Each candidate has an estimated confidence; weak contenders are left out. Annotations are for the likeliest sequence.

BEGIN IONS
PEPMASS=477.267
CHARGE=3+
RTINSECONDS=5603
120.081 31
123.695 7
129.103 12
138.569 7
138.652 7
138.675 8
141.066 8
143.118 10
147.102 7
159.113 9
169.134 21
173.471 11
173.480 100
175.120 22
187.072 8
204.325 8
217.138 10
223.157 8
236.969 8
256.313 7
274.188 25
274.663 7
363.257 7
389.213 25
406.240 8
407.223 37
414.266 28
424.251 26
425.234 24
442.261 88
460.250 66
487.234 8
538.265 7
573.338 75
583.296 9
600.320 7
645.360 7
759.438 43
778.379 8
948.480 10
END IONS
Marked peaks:
y1: 175.120
y2: 274.188
y4: 460.250
y5: 573.338
y7: 759.438
b5: 487.234
b6: 600.320
b6-NH3: 583.296
a2: 217.138
Ranking:
1) LMAGNLASVIGEVR (confidence 99%)
Modifications: none; Chemical formula: C61H108N18O19S; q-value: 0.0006; Protein's organism: Nitratidesulfovibrio vulgaris; Observed mass: 1428.779 Da; Residues the ladder does not order: L1-N5, S8-V9, G11-E12

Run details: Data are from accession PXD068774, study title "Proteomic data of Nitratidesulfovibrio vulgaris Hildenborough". Source organism: Nitratidesulfovibrio vulgaris str. Hildenborough. Conditions of this sample: strain: Hildenborough DSM 644; material: whole cell pellet; treatment: no sulfamethoxazole; dose: 0 µM; medium: hydrogen, acetate, sulfate; time: day 31, late stationary phase; extract: tryptic digest of crude extract. Protease: trypsin. Fragmentation by HCD; spectra measured on Orbitrap Fusion.